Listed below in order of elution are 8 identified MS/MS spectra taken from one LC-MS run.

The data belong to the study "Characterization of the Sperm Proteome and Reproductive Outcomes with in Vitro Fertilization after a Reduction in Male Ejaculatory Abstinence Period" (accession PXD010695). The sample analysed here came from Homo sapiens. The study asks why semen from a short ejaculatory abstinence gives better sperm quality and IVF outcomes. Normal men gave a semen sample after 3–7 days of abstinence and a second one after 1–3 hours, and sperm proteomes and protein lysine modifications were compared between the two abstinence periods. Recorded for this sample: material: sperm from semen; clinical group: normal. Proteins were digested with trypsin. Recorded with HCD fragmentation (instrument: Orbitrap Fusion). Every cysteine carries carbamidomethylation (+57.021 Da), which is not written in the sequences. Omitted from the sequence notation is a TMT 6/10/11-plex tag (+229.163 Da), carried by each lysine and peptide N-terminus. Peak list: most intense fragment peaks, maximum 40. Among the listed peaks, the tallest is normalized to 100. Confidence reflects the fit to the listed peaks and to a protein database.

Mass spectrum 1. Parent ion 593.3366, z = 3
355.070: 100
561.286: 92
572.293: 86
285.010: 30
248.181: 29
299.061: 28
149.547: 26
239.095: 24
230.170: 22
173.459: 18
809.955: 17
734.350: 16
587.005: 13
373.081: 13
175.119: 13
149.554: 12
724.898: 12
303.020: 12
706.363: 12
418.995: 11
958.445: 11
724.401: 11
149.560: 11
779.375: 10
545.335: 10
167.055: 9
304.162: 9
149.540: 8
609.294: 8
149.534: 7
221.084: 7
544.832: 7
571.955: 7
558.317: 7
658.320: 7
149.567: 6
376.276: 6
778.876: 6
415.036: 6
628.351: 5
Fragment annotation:
175.119,y1 +R
724.401,y11++
628.351,b4
230.170,whole tag
724.898,y11++ 13C
Likeliest peptide: TPEAPAHSEKPR
Probability: 0.90
Modified residues: only the fixed ones
Bonds covered: 3 of 11
Order taken from the database: P2-A4, P5-P11

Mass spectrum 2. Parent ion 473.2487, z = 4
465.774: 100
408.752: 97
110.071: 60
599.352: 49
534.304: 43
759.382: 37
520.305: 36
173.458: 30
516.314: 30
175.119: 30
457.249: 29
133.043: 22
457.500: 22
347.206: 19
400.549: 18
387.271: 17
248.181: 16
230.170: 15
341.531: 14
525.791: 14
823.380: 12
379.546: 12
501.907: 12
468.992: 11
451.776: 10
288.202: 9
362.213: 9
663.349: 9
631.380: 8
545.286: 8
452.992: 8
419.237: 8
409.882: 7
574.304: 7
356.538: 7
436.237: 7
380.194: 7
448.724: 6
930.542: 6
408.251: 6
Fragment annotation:
175.119,y1 +R
288.202,y2 +I
387.271,y3 +V
516.314,y4 +E
663.349,y5 +M[Oxidation]
823.380,y6 +C
408.752,b3++ +NKD
930.542,b4 +N
465.774,b4++
534.304,b5++ +H
356.538,b5+++
409.882,b6+++ +C
501.907,b8+++ +M[Oxidation]E
599.352,y5-CH4SO
759.382,y6-CH4SO
525.791,b5-NH3++
457.249,parent-CH4SO++++
468.992,parent-NH3++++
110.071,imm H
133.043,imm C(cam)
230.170,whole tag
457.500,parent-CH4SO++++ 13C
Likeliest peptide: NKDNHCM[Oxidation]EVIR
Probability: 0.99
Modified residues: oxidation on M7
Bonds covered: 8 of 10
Order taken from the database: N1-D3

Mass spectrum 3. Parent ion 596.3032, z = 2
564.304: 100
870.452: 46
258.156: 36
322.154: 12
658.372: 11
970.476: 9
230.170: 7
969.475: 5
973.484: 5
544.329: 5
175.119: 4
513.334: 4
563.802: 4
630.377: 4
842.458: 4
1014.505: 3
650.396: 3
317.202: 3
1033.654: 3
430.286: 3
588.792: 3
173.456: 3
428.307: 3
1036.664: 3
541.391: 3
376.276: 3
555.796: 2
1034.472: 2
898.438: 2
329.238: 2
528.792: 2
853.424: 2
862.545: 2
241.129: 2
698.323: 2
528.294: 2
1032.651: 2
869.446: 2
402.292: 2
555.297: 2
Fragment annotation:
175.119,y1 +R
322.154,y2 +M[Oxidation]
317.202,b1 +S
430.286,b2 +I
544.329,b3 +N
658.372,b4 +N
870.452,b6 +PD
258.156,y2-CH4SO
698.323,y6-CH4SO
853.424,b6-NH3
402.292,a2
630.377,a4
842.458,a6
564.304,parent-CH4SO++
230.170,whole tag
Likeliest peptide: SINNPDM[Oxidation]R
Probability: 0.99
Modified residues: oxidation on M7
Bonds covered: 6 of 7
Order taken from the database: P5-D6

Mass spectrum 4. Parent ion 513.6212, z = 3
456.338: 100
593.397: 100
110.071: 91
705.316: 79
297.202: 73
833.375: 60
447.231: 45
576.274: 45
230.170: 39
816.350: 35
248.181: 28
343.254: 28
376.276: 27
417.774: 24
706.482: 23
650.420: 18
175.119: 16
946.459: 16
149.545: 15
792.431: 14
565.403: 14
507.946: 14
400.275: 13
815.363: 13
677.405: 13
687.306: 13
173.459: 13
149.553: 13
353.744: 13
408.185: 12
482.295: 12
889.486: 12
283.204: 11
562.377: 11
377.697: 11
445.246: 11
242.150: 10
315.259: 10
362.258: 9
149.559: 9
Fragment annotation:
175.119,y1 +R
447.231,y5
576.274,y6 +E
705.316,y7 +E
833.375,y8 +Q
946.459,y9 +L
343.254,b1 +I
456.338,b2 +I
593.397,b3 +H
297.202,b3++
706.482,b4 +L
353.744,b4++
417.774,b5++ +Q
482.295,b6++ +E
687.306,y7-H2O
815.363,y8-H2O
816.350,y8-NH3
408.185,y8-H2O++
315.259,a1
565.403,a3
507.946,parent-NH3+++
242.150,int(LQ)
110.071,imm H
230.170,whole tag
Likeliest peptide: IIHLQEEGASGR
Probability: 0.99
Modified residues: only the fixed ones
Bonds covered: 8 of 11
Order taken from the database: G8-G11
Likely also present: GLIHPDDSVK [z=3] - y1 376.276, b2 400.275, y3 562.377, b4 650.420, y4 677.405, y5 792.431, y6 889.486

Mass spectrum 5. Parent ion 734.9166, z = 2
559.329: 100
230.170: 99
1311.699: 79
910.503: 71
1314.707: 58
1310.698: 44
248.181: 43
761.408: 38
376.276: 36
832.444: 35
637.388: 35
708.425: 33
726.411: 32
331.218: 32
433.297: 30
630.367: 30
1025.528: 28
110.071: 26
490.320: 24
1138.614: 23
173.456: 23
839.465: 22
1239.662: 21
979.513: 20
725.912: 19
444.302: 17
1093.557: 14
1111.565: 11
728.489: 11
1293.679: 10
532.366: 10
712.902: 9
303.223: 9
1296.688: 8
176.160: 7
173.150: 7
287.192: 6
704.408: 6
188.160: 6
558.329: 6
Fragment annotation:
376.276,y1 +K
490.320,y2 +N
637.388,y3 +F
708.425,y4 +A
839.465,y5 +M
910.503,y6 +A
1025.528,y7 +D
1138.614,y8 +L
331.218,b1 +T
444.302,b2 +L
559.329,b3 +D
630.367,b4 +A
761.408,b5 +M
832.444,b6 +A
979.513,b7 +F
1093.557,b8 +N
303.223,a1
725.912,parent-H2O++
230.170,whole tag
726.411,parent-H2O++ 13C
Likeliest peptide: TLDAMAFNK
Probability: 0.99
Modified residues: only the fixed ones
Bonds covered: 8 of 8
Order taken from the database: none

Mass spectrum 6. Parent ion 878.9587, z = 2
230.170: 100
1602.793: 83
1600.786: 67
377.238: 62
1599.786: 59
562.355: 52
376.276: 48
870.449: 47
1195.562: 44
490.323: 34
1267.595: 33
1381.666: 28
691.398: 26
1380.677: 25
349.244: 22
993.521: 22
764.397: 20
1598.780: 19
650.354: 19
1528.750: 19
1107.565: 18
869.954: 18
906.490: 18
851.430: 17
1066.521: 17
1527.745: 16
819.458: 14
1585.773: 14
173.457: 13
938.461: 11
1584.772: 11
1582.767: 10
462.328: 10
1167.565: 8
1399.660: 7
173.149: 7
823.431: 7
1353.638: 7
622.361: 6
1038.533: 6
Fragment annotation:
376.276,y1 +K
562.355,y2 +W
691.398,y3 +E
819.458,y4 +Q
906.490,y5 +S
993.521,y6 +S
1107.565,y7 +N
1267.595,y8 +C
1380.677,y9 +L
377.238,b1 +F
490.323,b2 +L
650.354,b3 +C
764.397,b4 +N
851.430,b5 +S
938.461,b6 +S
1066.521,b7 +Q
1195.562,b8 +E
349.244,a1
462.328,a2
622.361,a3
823.431,a5
1167.565,a8
869.954,parent-H2O++
870.449,parent-NH3++
230.170,whole tag
Likeliest peptide: FLCNSSQEWK
Probability: 0.99
Modified residues: only the fixed ones
Bonds covered: 9 of 9
Order taken from the database: none

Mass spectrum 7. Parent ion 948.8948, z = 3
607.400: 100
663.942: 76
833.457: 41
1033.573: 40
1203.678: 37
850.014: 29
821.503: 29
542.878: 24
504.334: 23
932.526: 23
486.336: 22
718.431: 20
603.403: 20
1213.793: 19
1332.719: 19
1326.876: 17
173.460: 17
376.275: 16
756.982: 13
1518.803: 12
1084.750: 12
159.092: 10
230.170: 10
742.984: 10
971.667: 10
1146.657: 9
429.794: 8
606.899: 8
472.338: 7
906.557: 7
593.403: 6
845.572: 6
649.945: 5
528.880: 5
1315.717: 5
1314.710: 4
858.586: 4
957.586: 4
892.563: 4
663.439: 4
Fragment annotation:
376.275,y1 +K
504.334,y2 +Q
603.403,y3 +V
718.431,y4 +D
833.457,y5 +D
932.526,y6 +V
1033.573,y7 +T
1146.657,y8 +L
1203.678,y9 +G
1332.719,y10 +E
1518.803,y11 +W
858.586,b4
429.794,b4++
971.667,b5 +L
486.336,b5++
1084.750,b6 +I
542.878,b6++
1213.793,b7 +E
607.400,b7++
1326.876,b8 +L
663.942,b8++
756.982,b9++ +W
821.503,b10++ +E
850.014,b11++ +G
906.557,b12++ +L
1314.710,y10-H2O
159.092,imm W
230.170,whole tag
1315.717,y10-H2O 13C
Likeliest peptide: KGLTLIELWEGLTVDDVQK
Probability: 0.99
Modified residues: only the fixed ones
Bonds covered: 15 of 18
Order taken from the database: K1-T4

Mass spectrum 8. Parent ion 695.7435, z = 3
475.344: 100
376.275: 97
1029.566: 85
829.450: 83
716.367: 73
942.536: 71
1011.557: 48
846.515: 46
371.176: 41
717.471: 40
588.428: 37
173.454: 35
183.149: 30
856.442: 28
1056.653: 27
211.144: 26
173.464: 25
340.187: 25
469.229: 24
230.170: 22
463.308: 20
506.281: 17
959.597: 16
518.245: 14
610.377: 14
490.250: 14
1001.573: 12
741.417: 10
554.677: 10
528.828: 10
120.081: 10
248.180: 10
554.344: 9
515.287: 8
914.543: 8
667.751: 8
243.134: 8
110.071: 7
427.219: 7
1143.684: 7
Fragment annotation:
376.275,y1 +K
475.344,y2 +V
588.428,y3 +L
717.471,y4 +E
846.515,y5 +E
959.597,y6 +L
1056.653,y7 +P
528.828,y7++
1143.684,y8 +S
716.367,b4
829.450,b5 +L
942.536,b6 +L
1029.566,b7 +S
1011.557,b7-H2O
914.543,a6
1001.573,a7
183.149,int(PL-CO)
211.144,int(PL)
243.134,int(LE)
340.187,int(PLE)
427.219,int(SPLE)
469.229,int(PLEE)
230.170,whole tag
Likeliest peptide: ELEDLLSPLEELVK
Probability: 0.99
Modified residues: only the fixed ones
Bonds covered: 10 of 13
Order taken from the database: E1-D4